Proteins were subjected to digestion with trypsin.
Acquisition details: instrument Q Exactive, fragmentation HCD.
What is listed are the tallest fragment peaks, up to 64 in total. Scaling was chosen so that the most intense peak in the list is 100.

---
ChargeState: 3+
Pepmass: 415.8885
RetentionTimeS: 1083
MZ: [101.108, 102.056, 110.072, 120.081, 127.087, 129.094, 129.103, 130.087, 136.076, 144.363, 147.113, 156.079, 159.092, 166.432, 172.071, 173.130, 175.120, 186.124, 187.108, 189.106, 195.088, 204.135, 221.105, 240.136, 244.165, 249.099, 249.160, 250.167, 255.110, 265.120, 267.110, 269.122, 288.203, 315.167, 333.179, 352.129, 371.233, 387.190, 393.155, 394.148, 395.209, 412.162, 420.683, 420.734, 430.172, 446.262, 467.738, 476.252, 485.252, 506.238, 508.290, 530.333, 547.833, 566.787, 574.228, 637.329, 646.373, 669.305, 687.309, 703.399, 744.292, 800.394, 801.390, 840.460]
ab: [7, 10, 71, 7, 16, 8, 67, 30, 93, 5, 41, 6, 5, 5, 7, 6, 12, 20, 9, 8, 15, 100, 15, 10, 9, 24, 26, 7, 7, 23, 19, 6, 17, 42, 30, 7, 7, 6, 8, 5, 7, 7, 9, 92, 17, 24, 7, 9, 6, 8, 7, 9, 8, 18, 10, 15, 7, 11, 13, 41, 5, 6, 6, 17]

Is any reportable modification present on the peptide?
No, none.

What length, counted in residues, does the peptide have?
Residue count: 11.

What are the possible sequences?
IYEHGSIIEGK
Estimated confidence: 0.99

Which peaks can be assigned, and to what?
y1 = 147.113, y2 = 204.135, y3 = 333.179, y4 = 446.262, y6 = 646.373, y7 = 703.399, y8 = 840.460, y8²⁺ = 420.734, y9²⁺ = 485.252, y10²⁺ = 566.787, b6 = 687.309, b7 = 800.394, y1-H2O = 129.103, y1-NH3 = 130.087, y2-H2O = 186.124, y2-NH3 = 187.108, y3-H2O = 315.167, y9-H2O²⁺ = 476.252, b6-H2O = 669.305, a2 = 249.160, HG internal = 195.088, EH-H2O internal = 249.099, EH internal = 267.110, YEH-H2O internal = 412.162, YEH internal = 430.172, Imm-K = 101.108, Imm-E = 102.056, Imm-H = 110.072, Imm-Y = 136.076, b7 13C = 801.390

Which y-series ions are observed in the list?
y1, y2, y3, y4, y6, y7, y8, y9 and y10.

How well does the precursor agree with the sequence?
Theoretical m/z = 415.8873, thus error = +2.9 ppm.